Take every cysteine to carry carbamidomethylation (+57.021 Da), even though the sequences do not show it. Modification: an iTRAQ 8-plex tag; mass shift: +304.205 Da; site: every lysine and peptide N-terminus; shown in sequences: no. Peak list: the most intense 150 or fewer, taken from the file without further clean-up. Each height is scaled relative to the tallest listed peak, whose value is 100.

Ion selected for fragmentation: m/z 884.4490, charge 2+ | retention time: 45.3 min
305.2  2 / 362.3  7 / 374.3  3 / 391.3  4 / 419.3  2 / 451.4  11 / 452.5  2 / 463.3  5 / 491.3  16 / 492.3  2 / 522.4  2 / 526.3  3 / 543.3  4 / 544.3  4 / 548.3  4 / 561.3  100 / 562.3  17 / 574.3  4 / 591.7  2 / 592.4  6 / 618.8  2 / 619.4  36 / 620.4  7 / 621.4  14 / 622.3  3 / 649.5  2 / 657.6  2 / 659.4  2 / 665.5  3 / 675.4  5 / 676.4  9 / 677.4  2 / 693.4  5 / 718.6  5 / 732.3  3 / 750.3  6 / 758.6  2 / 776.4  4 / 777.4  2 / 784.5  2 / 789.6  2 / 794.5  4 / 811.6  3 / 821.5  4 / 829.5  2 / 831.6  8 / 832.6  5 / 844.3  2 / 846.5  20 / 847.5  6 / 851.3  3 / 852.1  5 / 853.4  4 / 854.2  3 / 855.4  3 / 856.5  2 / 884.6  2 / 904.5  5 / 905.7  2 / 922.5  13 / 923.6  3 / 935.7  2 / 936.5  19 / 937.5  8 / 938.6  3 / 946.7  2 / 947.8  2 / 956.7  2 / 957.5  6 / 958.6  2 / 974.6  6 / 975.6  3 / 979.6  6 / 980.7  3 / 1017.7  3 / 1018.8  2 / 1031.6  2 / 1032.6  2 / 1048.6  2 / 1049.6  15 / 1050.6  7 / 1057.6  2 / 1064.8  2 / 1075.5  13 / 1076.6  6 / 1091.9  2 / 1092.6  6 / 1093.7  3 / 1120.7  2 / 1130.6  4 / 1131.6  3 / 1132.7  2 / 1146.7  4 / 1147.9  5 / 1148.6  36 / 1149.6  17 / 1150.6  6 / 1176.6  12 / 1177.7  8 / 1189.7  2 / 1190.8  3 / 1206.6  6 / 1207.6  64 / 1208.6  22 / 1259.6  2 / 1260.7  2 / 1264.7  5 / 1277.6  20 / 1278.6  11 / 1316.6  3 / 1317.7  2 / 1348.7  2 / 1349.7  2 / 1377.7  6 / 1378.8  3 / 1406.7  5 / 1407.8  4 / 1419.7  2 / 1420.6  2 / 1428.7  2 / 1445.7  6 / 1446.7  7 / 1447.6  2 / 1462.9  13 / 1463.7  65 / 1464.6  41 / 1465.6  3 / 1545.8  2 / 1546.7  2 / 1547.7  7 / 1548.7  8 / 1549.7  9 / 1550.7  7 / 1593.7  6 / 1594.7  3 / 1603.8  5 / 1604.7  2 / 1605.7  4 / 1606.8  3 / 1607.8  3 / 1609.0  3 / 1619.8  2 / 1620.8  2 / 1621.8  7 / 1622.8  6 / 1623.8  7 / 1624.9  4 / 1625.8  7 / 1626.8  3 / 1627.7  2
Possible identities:
* GETTTQGLDGLSER, probability 0.90
Mods: only the fixed ones | Calculated mass: 1766.8953 Da | Precursor mass error: -6.7 ppm | Explained intensity: 44% | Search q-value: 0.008 | Source protein: Fructose-bisphosphate aldolase A (Aldoa, P05065) | Residues: 121-134
Labelled peaks:
m/z 362.3: b1
m/z 391.3: y3
m/z 463.3: a2
m/z 491.3: b2
m/z 492.3: b2 13C
m/z 543.3: y5-H2O
m/z 544.3: y5-NH3
m/z 561.3: y5
m/z 562.3: y5 13C
m/z 574.3: b3-H2O
m/z 592.4: b3
m/z 675.4: b4-H2O
m/z 676.4: y6
m/z 677.4: y6 13C
m/z 693.4: b4
m/z 776.4: b5-H2O
m/z 794.5: b5
m/z 846.5: y8
m/z 847.5: y8 13C
m/z 904.5: b6-H2O
m/z 905.7: b6-H2O 13C
m/z 922.5: b6
m/z 923.6: b6 13C
m/z 974.6: y9
m/z 975.6: y9 13C
m/z 979.6: b7
m/z 980.7: b7 13C
m/z 1075.5: y10
m/z 1076.6: y10 13C
m/z 1092.6: b8
m/z 1093.7: b8 13C
m/z 1176.6: y11
m/z 1177.7: y11 13C
m/z 1189.7: b9-H2O
m/z 1207.6: b9
m/z 1208.6: b9 13C
m/z 1259.6: y12-H2O
m/z 1260.7: y12-H2O 13C
m/z 1264.7: b10
m/z 1277.6: y12
m/z 1278.6: y12 13C
m/z 1377.7: b11
m/z 1378.8: b11 13C
m/z 1406.7: y13
m/z 1407.8: y13 13C
m/z 1446.7: b12-H2O

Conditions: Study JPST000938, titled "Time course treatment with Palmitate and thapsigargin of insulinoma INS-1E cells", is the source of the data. The sample derives from Rattus rattus. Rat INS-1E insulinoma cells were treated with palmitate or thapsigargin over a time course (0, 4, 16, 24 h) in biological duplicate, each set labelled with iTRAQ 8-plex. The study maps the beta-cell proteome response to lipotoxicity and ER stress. Recorded for this sample: material: INS-1E insulinoma cells; strain: INS-1E. Proteolysis was carried out with trypsin. Run on LTQ Orbitrap Velos, fragmented with CID. Fragment m/z values are accurate only to about 0.5.